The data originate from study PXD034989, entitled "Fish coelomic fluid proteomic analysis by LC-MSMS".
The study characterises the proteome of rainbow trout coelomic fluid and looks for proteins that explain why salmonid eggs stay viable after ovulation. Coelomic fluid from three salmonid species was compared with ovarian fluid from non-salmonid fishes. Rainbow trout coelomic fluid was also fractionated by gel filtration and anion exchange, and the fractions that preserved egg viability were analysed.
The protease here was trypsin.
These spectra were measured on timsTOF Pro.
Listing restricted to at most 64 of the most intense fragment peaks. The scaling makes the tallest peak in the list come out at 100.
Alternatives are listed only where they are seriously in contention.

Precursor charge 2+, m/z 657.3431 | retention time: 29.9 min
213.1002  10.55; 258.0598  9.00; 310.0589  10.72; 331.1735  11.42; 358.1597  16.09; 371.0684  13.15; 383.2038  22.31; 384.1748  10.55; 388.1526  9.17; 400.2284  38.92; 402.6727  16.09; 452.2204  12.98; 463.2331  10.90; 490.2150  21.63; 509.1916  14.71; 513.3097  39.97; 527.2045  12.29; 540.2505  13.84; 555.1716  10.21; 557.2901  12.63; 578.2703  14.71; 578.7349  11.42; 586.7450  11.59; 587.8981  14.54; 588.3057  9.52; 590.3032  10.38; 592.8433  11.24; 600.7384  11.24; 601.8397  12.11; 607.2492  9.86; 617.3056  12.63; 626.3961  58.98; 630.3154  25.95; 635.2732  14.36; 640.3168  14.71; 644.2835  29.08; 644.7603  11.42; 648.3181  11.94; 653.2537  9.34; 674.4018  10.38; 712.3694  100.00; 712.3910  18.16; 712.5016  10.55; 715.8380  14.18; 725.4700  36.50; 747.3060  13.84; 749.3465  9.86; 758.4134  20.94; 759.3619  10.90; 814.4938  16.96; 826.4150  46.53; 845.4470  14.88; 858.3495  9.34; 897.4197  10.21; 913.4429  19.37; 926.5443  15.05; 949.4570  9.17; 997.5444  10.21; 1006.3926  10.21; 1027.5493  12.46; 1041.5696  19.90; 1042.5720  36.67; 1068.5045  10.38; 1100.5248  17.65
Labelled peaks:
626.3961	y5
513.3097	y4
400.2284	y3
725.4700	y6
383.2038	y3-NH3
1041.5696	y9
926.5443	y8
897.4197	b9-NH3
388.1526	b4
Candidate: GSQDNSVILPQR
Confidence in the match: 0.99
Other possibilities: n/a
Modified residues: none
Molecular formula: C54H92N18O20
Calculated mass: 1312.6735 Da
Precursor error: -1.4 ppm
Matched intensity: 22%
Bond coverage: 6 of 11
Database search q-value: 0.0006
Residues whose order the peaks leave open: G1-Q3, N5-S6, P10-R12